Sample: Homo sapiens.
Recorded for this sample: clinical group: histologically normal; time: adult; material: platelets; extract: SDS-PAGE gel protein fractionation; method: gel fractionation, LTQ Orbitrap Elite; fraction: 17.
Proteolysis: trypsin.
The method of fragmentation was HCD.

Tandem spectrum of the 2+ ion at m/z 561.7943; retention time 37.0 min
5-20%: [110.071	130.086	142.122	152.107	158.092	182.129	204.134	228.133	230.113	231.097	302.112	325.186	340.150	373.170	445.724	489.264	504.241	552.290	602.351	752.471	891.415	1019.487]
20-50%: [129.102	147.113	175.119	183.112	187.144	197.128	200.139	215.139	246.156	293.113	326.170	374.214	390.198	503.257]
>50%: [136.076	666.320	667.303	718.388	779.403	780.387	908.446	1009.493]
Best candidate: LTQ(deam)LYEQAR - favoured, 65% / LTQLYEQ(deam)AR - outside chance, 35%
The fragments leave the site open.
Species: Homo sapiens
Assigned peaks for the leading candidate: Y immonium at 136.076, y1-NH3 at 158.092, y1 at 175.119, a2 at 187.144, b2-H2O at 197.128, b2 at 215.139, internal TQ(deam) at 231.097, y2 at 246.156, internal YE at 293.113, b3-H2O at 326.170, y3 at 374.214, y7-H2O^2 at 445.724, y4 at 503.257, y5 at 666.320, y6 at 779.403, y7-NH3 at 891.415, y7 at 908.446, y8 at 1009.493